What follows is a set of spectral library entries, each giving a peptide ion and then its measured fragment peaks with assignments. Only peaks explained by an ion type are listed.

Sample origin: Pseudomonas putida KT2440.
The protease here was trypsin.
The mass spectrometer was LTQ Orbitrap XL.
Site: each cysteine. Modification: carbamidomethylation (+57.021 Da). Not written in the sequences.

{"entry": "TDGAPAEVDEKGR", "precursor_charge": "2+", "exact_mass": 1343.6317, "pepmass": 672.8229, "mz_array": [169.096,217.080,274.103,298.139,317.146,345.140,360.232,489.279,500.756,564.787,604.300,703.374,832.417,903.447,1000.503,1128.563], "intensity_array": [0.04,0.12,0.67,0.02,0.16,0.16,0.02,0.04,1.00,0.13,0.07,0.12,0.11,0.08,0.93,0.04], "label": ["int(AP)","b(2)","b(3)","int(PAE)","a(4)","b(4)","y(3)","y(4)","y(9)(2+)","y(11)(2+)","y(5)","y(6)","y(7)","y(8)","y(9)","y(11)"]}
Est. probability: 99%

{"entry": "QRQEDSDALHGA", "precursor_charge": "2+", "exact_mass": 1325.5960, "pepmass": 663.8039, "mz_array": [110.071,195.088,284.135,590.767,619.279,654.799,657.293,859.353,930.387,1015.482,1026.450,1043.472], "intensity_array": [1.00,0.02,0.57,0.24,0.12,0.29,0.08,0.09,0.16,0.12,0.02,0.61], "label": ["imm(H)","int(HG)","y(3)","b(10)(2+)","b(11)(2+)","p-H2O(2+)","b(5)","b(7)","b(8)","a(9)","b(9)-NH3","b(9)"]}
Est. probability: 99%